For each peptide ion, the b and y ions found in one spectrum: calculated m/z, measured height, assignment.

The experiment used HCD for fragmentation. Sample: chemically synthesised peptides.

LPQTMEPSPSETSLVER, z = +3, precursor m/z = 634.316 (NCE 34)
175.1190|100[y_1] 731.3481|64[y_13 2+] 1068.5031|14[b_10] 894.4276|13[y_16 2+] 781.8719|12[y_14 2+] 700.3334|12[b_6] 339.2027|11[b_3] 797.3862|10[b_7] 304.1616|8[y_2] 211.1441|7[b_2]

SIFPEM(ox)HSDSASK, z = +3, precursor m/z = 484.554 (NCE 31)
552.7349|100[y_10 2+] 147.1128|94[y_1] 201.1234|89[b_2] 626.2692|82[y_11 2+] 594.2729|47[y_6] 234.1448|31[y_2] 392.2140|22[y_4] 366.1696|12[y_7 2+] 878.3672|12[y_8] 504.2086|11[y_9 2+]
1007.4099|6[y_9] 305.1819|5[y_3] 348.1918|5[b_3] 439.6873|5[y_8 2+] 731.3318|4[y_7] 1104.4626|3[y_10] 574.2399|1[b_10 2+] 445.2445|1[b_4] 254.1241|1[y_5 2+]

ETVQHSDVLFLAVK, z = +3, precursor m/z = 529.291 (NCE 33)
577.3708|100[y_5] 430.3024|62[y_4] 147.1128|50[y_1] 317.2183|49[y_3] 690.4549|45[y_6] 246.1812|43[y_2] 564.8242|19[y_10 2+] 991.5823|14[y_9] 1128.6411|13[y_10] 896.4108|11[b_8]
789.5233|9[y_7] 797.3424|8[b_7] 289.1891|6[y_5 2+] 904.5502|6[y_8] 678.3877|5[y_12 2+] 1009.4949|5[b_9] 231.0975|5[b_2]

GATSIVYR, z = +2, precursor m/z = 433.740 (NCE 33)
437.2507|100[y_3] 637.3668|84[y_5] 550.3348|73[y_4] 175.1190|36[y_1] 738.4145|36[y_6] 338.1823|30[y_2] 129.0659|17[b_2] 230.1135|9[b_3] 275.6710|3[y_4 2+] 317.1456|1[b_4]
430.2296|1[b_5]

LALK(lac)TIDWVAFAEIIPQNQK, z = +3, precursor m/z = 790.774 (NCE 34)
614.3256|100[y_5] 727.4097|21[y_6] 389.2143|18[y_3] 827.4873|12[b_7] 1013.5666|12[b_8] 1183.6721|9[b_10] 969.5364|9[y_8] 556.8212|8[b_9 2+] 840.4938|7[y_7] 592.3397|6[b_10 2+]
1040.5735|6[y_9] 498.3286|5[b_4] 1112.6350|5[b_9] 185.1284|5[b_2] 307.6665|5[y_5 2+] 517.2729|3[y_4] 599.3763|3[b_5] 1187.6418|3[y_10] 147.1128|3[y_1] 1258.6790|2[y_11]
507.2870|2[b_8 2+] 275.1714|2[y_2] 712.4603|2[b_6] 298.2125|2[b_3] 665.8739|1[b_11 2+]

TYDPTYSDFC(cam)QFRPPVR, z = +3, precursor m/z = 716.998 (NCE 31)
885.4250|100[y_14 2+] 786.3748|38[y_12 2+] 175.1190|29[y_1] 704.8431|22[y_11 2+] 942.9385|19[y_15 2+] 380.1452|15[b_3] 265.1183|14[b_2] 468.2929|13[y_4] 836.8987|11[y_13 2+] 603.8137|10[y_9 2+]
661.3271|5[y_10 2+] 530.2795|4[y_8 2+] 386.2348|2[y_6 2+] 274.1874|1[y_2] 841.3512|1[b_13 2+] 578.2457|1[b_5] 1321.6470|1[y_10] 371.2401|1[y_3]

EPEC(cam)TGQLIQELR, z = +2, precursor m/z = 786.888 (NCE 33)
956.5524|100[y_8] 1057.6000|71[y_9] 545.3042|58[y_4] 771.4723|51[y_6] 658.3882|49[y_5] 288.2030|39[y_2] 175.1190|32[y_1] 1217.6307|29[y_10] 899.5309|23[y_7] 1346.6732|22[y_11]
417.2456|21[y_3] 227.1026|8[b_2] 722.3666|5[y_12 2+] 356.1452|3[b_3]

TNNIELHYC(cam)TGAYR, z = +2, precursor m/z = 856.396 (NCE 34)
1027.4414|100[y_8] 890.3825|97[y_7] 1269.5681|82[y_10] 216.0979|61[b_2] 1140.5255|60[y_9] 330.1408|56[b_3] 175.1190|45[y_1] 727.3192|35[y_6] 567.2885|18[y_5] 1382.6521|16[y_11]
443.2249|15[b_4] 514.2244|14[y_8 2+] 338.1823|11[y_2] 691.8297|10[y_11 2+] 572.2675|9[b_5] 822.4105|9[b_7] 466.2408|9[y_4] 748.8512|6[y_12 2+]

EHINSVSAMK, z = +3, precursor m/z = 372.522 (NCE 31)
436.2224|100[y_4] 147.1128|28[y_1] 267.1088|23[b_2] 581.2678|21[b_5] 278.1533|18[y_2] 380.1928|10[b_3] 349.1904|9[y_3] 218.6149|5[y_4 2+] 494.2358|4[b_4] 535.2908|4[y_5]
291.1375|1[b_5 2+] 680.3362|1[b_6] 622.3229|1[y_6] 247.6215|1[b_4 2+]

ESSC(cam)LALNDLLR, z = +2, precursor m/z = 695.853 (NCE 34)
814.4781|100[y_7] 743.4410|55[y_6] 927.5622|42[y_8] 630.3569|31[y_5] 175.1190|16[y_1] 401.2871|16[y_3] 1087.5929|15[y_9] 1174.6249|13[y_10] 288.2030|8[y_2] 516.3140|8[y_4]
217.0819|4[b_2] 464.1446|2[b_4] 304.1139|1[b_3] 1261.6569|1[y_11] 577.2286|1[b_5] 372.2242|1[y_6 2+]

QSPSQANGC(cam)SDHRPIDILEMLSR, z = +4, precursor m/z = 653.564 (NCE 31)
635.3181|100[y_5] 799.3864|87[y_21 3+] 506.2755|67[y_4] 740.4086|67[y_12 2+] 175.1190|57[y_1] 841.4382|35[y_14 2+] 216.0979|34[b_2] 949.9642|30[y_16 2+] 748.4022|29[y_6] 528.2413|23[b_5]
262.1510|22[y_2] 1042.5043|20[y_18 2+] 1006.9857|19[y_17 2+] 861.4863|18[y_7] 313.1506|18[b_3] 921.4535|15[y_15 2+] 695.3386|15[y_18 3+] 375.2350|15[y_3] 671.8792|13[y_11 2+] 671.6595|12[y_17 3+]
400.1827|10[b_4] 448.2552|9[y_11 3+] 545.3022|9[y_9 2+] 253.6414|8[y_4 2+] 561.2945|8[y_14 3+] 828.3970|6[y_22 3+] 1186.6500|6[y_10] 767.0355|6[y_20 3+] 797.9221|5[y_13 2+] 738.0248|5[y_19 3+]
976.5132|4[y_8] 593.8287|4[y_10 2+] 713.3213|3[b_7] 1150.0496|2[y_20 2+] 746.3406|2[b_20 3+] 1106.5336|1[y_19 2+] 508.2199|1[b_14 3+] 374.7047|1[y_6 2+]

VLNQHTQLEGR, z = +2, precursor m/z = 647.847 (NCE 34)
703.3734|100[y_6] 840.4323|90[y_7] 1082.5337|50[y_9] 232.1404|45[y_2] 968.4908|42[y_8] 541.7705|41[y_9 2+] 213.1598|36[b_2] 420.7198|27[y_7 2+] 602.3256|26[y_5] 474.2671|25[y_4]
327.2027|20[b_3] 361.1830|19[y_3] 598.3126|18[y_10 2+] 175.1190|13[y_1] 693.3679|9[b_6] 821.4265|6[b_7] 455.2613|6[b_4]

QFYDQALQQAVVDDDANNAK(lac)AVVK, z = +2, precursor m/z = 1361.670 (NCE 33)
1331.6438|100[y_12] 1430.7122|91[y_13] 1529.7805|53[y_14] 1600.8177|52[y_15] 1216.6168|43[y_11] 554.2245|42[b_4] 345.2496|37[y_3] 416.2867|37[y_4] 616.4028|30[y_5] 246.1812|29[y_2]
1101.5898|28[y_10] 147.1128|25[y_1] 986.5629|20[y_9]